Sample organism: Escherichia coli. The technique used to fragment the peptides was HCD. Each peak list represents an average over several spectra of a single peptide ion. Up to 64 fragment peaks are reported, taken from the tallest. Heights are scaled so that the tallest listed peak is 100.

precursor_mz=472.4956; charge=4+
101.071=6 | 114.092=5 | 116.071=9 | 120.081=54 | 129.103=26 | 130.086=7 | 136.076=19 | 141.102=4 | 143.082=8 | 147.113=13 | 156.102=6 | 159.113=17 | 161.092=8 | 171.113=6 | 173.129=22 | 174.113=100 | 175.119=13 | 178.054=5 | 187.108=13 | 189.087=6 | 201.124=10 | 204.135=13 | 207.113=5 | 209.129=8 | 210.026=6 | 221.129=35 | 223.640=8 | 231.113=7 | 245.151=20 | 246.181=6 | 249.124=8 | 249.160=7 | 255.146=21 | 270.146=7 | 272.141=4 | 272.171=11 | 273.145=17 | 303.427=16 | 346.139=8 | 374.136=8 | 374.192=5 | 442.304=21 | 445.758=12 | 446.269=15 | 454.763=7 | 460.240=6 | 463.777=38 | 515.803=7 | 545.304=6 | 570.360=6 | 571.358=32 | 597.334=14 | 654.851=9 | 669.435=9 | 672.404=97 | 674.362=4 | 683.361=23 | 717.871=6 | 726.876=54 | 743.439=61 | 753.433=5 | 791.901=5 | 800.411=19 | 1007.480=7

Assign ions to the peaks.
  147.11 y1 +K
  204.14 y2 +G
  446.27 y4 +NK
  223.64 y4^2
  515.80 y9^2
  597.33 y10^2 +Y
  654.85 y11^2 +D
  683.36 y12^2 +G
  726.88 y13^2 +S
  800.41 y14^2 +F
  187.11 b2 +VS
  129.10 y1-18
  130.09 y1-17
  674.36 y12-18^2
  717.87 y13-18^2
  791.90 y14-17^2
  270.15 b3-18
  159.11 a2
  120.08 Imm-F
  136.08 Imm-Y

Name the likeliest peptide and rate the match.
VSTFSGDYLRVTDNKGK [almost certain, 99%]

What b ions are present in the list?
b2.

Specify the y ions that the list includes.
y1, y2, y4, y9, y10, y11, y12, y13 and y14.

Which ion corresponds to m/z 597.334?
It is y10^2 at m/z 597.334: the last 10 residues (YLRVTDNKGK), charge 2+.